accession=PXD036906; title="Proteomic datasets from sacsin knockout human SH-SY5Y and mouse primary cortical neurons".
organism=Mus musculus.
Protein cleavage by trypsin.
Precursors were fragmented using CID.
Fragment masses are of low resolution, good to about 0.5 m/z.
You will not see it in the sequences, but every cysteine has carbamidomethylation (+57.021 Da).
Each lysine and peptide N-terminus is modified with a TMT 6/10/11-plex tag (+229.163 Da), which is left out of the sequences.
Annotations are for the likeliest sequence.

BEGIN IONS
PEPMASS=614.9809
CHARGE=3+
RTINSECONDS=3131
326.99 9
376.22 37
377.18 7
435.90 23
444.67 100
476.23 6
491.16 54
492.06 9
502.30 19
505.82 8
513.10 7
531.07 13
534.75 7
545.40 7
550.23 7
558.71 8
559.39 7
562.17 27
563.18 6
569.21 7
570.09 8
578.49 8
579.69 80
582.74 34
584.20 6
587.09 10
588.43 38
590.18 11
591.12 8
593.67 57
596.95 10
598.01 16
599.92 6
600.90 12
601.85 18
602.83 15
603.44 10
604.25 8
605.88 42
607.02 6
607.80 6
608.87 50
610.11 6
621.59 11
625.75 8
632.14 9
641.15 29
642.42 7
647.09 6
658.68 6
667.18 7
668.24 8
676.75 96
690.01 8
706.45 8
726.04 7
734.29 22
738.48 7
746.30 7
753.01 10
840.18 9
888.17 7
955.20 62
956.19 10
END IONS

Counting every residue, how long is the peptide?
Its length is 12 residues.

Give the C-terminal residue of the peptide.
The residue is lysine (K).

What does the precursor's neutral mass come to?
1841.921 Da, obtained as 3 × (m/z − 1.00728).

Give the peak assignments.
| m/z | ion |
|---|---|
| 376.22 | y1 |
| 444.67 | y6++ |
| 476.23 | b2 |
| 491.16 | y2 |
| 492.06 | y2 13C |
| 502.30 | y7++ |
| 562.17 | y3 |
| 563.18 | y3 13C |
| 590.18 | b3 |
| 608.87 | prec-H2O+++ |
| 632.14 | b9-H2O++ |
| 641.15 | b9++ |
| 676.75 | b10++ |
| 734.29 | b11++ or y11++ |
| 840.18 | b5 |
| 955.20 | b6 |
| 956.19 | b6 13C |

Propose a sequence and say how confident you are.
FVNYSDPNDADK (prob. 99%)

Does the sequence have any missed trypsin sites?
None were missed.

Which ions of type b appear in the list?
b2, b3, b5, b6, b9 and b10.

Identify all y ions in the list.
y1, y2, y3, y6 and y7.

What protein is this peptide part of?
ELAV-like protein 3 (Elavl3, Q60900), residues 84 to 95.